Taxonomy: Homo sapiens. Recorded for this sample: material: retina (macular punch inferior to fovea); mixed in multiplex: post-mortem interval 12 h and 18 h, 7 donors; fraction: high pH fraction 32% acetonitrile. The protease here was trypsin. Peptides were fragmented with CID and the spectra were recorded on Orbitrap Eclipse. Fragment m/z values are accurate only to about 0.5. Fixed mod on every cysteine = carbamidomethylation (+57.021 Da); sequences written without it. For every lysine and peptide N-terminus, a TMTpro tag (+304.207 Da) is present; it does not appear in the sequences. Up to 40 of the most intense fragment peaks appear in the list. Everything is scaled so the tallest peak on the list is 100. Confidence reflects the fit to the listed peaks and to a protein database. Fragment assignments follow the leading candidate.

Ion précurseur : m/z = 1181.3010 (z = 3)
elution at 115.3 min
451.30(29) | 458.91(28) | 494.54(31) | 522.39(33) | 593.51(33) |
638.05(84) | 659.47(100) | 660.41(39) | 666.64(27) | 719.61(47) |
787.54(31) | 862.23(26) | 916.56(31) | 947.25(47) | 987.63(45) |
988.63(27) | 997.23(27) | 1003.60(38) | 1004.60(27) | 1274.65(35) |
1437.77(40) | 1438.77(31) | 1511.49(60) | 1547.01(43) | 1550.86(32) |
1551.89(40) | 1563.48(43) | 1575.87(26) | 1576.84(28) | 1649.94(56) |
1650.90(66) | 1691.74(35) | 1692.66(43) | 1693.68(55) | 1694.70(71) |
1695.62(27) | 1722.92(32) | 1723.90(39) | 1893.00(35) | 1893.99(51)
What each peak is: y3 or b4 (659.47), b13 iso1 (1650.90), b13 (1649.94), y14 iso1 (1893.99), y14^2 (947.25), b7 (987.63), b11 (1437.77), y12 iso1 (1723.90), y6 (1003.60), y14 (1893.00), b10 (1274.65), y2 (522.39), b12 (1550.86), y12 (1722.92), b11 iso1 (1438.77), b5 (787.54), b6 (916.56), y1 (451.30), y11 iso1 (1576.84), b6^2 (458.91), b7 iso1 (988.63), y6 iso1 (1004.60), y9^2 (666.64), y11 (1575.87), y12^2 (862.23)
ID: IGALQEASEAYLVGLFEDTNLCAIHAK, probability 0.99
Chemical formula: C146[13C]14H255N35[15N]4O48S
Theoretical neutral mass: 3540.8784 Da
Matched intensity: 59%
Bonds covered: 13 of 26
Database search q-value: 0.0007
Protein: Histone H3.3 (H3-3A, P84243)
Measured neutral mass: 3540.881 Da
Order not shown by the fragments: I1-Q5, S8-A10, G14-L15, E17-D18, T19-L21, C22-H25